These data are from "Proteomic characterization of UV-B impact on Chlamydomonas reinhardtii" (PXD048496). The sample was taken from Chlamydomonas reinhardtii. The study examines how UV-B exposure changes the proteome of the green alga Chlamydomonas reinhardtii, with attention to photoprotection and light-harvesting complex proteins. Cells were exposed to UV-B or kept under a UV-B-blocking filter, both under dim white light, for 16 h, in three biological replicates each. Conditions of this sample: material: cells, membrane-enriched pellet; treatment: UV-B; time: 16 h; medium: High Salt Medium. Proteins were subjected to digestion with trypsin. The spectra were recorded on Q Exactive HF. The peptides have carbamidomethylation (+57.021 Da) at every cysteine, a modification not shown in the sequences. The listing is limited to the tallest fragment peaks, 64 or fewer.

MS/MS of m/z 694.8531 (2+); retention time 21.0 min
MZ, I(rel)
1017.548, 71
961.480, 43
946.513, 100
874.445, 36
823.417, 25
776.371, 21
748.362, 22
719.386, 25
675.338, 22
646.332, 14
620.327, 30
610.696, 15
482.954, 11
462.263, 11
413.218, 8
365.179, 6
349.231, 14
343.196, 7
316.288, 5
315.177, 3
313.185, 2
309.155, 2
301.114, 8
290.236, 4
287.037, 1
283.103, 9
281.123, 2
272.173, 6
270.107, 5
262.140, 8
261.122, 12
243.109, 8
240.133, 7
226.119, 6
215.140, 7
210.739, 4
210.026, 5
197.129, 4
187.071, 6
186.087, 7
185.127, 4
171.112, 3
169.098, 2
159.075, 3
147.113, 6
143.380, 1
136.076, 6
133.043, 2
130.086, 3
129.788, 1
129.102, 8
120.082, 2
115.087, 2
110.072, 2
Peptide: ADGQAGGLVSASLDK (prob. 99%)
Mods: none
Theoretical neutral mass: 1387.6943 Da
Precursor error: -1.9 ppm
Intensity explained: 45%
Cleavages seen: 8 of 14
Order not shown by the fragments: A1-D2, G3-Q4, G6-L8, S10-A11, S12-L13
Assignments: y1-H2O (129.10); y1-NH3 (130.09); y1 (147.11); a2 (159.08); internal GL (171.11); internal GQ (186.09); b2 (187.07); y2 (262.14); internal DGQ (301.11); y4 (462.26); y6 (620.33); y7 (719.39); y10 (946.51); y11 (1017.55)